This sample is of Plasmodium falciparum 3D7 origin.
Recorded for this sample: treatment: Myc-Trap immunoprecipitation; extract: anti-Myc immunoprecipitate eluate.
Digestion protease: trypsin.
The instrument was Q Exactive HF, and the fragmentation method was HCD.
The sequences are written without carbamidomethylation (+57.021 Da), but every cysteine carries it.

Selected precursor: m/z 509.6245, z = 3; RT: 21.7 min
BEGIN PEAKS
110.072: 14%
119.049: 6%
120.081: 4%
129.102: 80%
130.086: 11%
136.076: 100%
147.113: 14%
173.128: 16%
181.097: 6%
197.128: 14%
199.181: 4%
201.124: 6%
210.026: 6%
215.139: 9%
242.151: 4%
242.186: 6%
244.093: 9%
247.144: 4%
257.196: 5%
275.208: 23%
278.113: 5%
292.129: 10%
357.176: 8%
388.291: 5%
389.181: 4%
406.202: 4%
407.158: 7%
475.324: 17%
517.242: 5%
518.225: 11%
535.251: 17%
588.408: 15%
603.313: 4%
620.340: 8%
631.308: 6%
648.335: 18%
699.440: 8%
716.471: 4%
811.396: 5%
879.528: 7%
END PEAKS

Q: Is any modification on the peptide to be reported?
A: No, there is none to report.

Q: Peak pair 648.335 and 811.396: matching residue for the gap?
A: The separation is 163.061, consistent with tyrosine (Y) at residue mass 163.063.

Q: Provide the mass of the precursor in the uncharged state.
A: 1525.852 Da, from (m/z − 1.00728) × 3.

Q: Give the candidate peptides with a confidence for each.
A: KYNEIYQLSIKK
Probability: 0.99
Alternative assignments: nothing close

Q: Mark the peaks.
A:
y1-H2O	129.10
y1-NH3	130.09
imm(Y)	136.08
y1	147.11
internal LS-CO	173.13
internal LS	201.12
internal QL	242.15
internal IK	242.19
internal NE	244.09
y2-H2O	257.20
y2	275.21
internal YN	278.11
internal YQ	292.13
internal NEI	357.18
y3	388.29
b3-NH3	389.18
internal YNE	407.16
y4	475.32
b4-H2O	517.24
b4-NH3	518.23
b4	535.25
y5	588.41
a5	620.34
b5-NH3	631.31
b5	648.34
y6-NH3	699.44
y6	716.47
b6	811.40
y7	879.53

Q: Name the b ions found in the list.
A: b4, b5 and b6.

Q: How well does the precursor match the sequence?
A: Computed m/z 509.6241, giving +0.8 ppm error.

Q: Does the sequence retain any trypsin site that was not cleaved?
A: Number missed: 2, directly after K1 and K11.